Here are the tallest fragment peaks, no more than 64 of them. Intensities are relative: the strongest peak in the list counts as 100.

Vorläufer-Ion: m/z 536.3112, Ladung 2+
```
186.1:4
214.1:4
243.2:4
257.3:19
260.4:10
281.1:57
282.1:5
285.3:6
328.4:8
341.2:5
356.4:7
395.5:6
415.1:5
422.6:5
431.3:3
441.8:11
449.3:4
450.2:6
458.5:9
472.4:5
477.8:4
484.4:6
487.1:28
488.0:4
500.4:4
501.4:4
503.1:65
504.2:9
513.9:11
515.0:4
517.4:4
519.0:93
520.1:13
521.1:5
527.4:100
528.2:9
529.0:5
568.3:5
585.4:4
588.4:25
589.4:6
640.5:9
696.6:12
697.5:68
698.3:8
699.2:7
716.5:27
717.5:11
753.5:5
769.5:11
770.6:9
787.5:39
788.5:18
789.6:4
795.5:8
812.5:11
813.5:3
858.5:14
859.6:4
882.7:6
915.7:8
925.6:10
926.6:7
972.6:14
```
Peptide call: VGGAAQTNIIK, confident, 99%
Elemental formula: C46H82N14O15
Theoretical neutral mass: 1070.6084 Da
Precursor mass error: -0.5 ppm
Matched intensity: 46%
Bond coverage: 9 of 10
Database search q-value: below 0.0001
Observed mass: 1070.608 Da
Order not fixed by the main ion series: N8-I9
Ion assignments: 260.4 = y2, 588.4 = y5, 716.5 = y6, 787.5 = y7, 858.5 = y8, 915.7 = y9, 458.5 = y9²⁺, 972.6 = y10, 487.1 = y10²⁺, 214.1 = b3, 285.3 = b4, 484.4 = b6, 585.4 = b7, 812.5 = b9, 925.6 = b10, 243.2 = y2-NH3, 769.5 = y7-H2O, 568.3 = b7-NH3, 795.5 = b9-NH3, 186.1 = a3, 257.3 = a4, 527.4 = parent-H2O²⁺, 589.4 = y5 13C, 717.5 = y6 13C, 788.5 = y7 13C, 813.5 = b9 13C, 859.6 = y8 13C, 926.6 = b10 13C

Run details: Enzymatic digestion was performed using trypsin. Fragment tolerance: 0.5 m/z.